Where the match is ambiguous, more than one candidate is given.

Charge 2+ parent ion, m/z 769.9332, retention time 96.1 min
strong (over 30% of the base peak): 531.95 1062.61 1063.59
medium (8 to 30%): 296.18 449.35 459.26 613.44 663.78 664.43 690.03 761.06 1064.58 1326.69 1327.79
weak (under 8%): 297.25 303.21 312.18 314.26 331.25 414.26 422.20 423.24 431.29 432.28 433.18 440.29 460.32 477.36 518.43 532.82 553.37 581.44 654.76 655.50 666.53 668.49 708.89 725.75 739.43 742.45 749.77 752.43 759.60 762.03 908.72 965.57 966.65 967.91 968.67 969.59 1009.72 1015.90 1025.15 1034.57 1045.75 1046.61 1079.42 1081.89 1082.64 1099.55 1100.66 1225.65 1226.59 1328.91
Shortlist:
1) IVTYPGELLLQGVH (99%)
Explained intensity: 74%; Bonds covered: 9 of 13; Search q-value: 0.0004; From protein: Costars family protein ABRACL (ABRACL, Q9P1F3); Protein's organism: Homo sapiens; Observed mass: 1537.852 Da; Peptide ends: one end was not made by the enzyme; Order not shown by the fragments: I1-V2, E7-L8, G12-H14
Peaks accounted for: b3-H2O 296.18, y3 312.18, b3 314.26, y4-H2O 422.20, y4-NH3 423.24, y4 440.29, a4 449.35, b4-H2O 459.26, b4 477.36, y10^2 531.95, y5 553.37, b6-H2O or y11^2 613.44, y12^2 663.78, y6 666.53, b7-H2O 742.45, precursor-H2O^2 761.06, y8 908.72, y9 965.57, b9-H2O 968.67, y10 1062.61, y10 isotope 1063.59, b10 1099.55, b10 isotope 1100.66, y11 1225.65, y11 isotope 1226.59, y12 1326.69, y12 isotope 1327.79

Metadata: Sampled organism(s): Homo sapiens. Sample conditions: material: neurons. Digestion: trypsin. Precursors were fragmented using CID; instrument: LTQ Orbitrap Velos. Fragment masses are of low resolution, good to about 0.5 m/z.